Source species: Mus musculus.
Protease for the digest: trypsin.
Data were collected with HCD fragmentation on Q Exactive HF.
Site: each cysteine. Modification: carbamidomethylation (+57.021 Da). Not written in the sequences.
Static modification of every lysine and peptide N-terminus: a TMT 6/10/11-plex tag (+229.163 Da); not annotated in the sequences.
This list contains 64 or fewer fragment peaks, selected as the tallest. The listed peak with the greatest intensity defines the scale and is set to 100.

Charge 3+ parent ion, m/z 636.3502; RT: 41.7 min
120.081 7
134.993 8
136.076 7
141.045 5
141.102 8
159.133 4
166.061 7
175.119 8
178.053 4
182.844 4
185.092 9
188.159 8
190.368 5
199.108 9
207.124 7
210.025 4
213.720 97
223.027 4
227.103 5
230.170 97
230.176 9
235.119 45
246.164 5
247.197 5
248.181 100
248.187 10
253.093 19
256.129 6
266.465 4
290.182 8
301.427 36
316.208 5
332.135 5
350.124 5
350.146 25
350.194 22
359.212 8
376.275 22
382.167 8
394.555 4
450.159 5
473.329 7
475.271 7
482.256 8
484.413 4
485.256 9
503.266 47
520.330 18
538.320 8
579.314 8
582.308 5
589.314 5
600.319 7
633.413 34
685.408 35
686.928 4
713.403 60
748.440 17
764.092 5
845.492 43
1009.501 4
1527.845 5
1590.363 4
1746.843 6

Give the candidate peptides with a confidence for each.
EGSPIPHDPDLGSK - very strong

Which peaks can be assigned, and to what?
tag ion (230.170) | internal-PHD (350.146) | b(1) (359.212) | y(1) (376.275) | a(3) (475.271) | b(3)-H2O (485.256) | b(3) (503.266) | y(3) (520.330) | b(4)-H2O (582.308) | b(4) (600.319) | y(4) (633.413) | a(5) (685.408) | b(5) (713.403) | y(5) (748.440) | y(6) (845.492)

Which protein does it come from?
Forkhead box protein K1 (Foxk1, P42128), residues 429 to 442.

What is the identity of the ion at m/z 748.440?
The signal at m/z 748.440 is annotated y(5): the last 5 residues (DLGSK), charge 1+.

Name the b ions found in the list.
b1, b3, b4 and b5.

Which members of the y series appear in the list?
y1, y3, y4, y5 and y6.